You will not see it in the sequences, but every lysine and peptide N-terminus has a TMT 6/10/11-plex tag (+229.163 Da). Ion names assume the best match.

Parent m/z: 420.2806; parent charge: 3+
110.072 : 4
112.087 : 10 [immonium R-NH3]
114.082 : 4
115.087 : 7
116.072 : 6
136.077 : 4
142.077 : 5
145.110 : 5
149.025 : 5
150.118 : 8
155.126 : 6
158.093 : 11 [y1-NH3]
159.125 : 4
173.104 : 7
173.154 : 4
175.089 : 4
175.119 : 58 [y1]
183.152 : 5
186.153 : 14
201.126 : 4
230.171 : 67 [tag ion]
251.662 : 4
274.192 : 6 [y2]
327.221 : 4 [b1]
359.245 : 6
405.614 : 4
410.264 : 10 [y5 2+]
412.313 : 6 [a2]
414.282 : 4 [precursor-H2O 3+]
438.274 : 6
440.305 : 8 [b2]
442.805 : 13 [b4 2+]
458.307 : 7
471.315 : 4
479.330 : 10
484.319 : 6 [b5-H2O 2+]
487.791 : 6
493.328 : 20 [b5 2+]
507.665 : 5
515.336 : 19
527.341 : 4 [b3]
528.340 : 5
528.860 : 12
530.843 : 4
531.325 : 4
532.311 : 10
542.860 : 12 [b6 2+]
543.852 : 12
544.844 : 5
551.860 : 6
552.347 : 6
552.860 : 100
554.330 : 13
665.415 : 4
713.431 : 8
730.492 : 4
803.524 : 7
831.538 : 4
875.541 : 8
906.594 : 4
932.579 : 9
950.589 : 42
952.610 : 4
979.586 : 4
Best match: PLSKTVR (0.98)
Mods: only the fixed ones | Mass error: +2.0 ppm | Backbone bonds with an ion: 6 of 6

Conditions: Species listed for the study: Homo sapiens and Rattus norvegicus. The peptides come from proteins digested with Arg-C. Peptides were fragmented with HCD and the spectra were recorded on Orbitrap Fusion Lumos.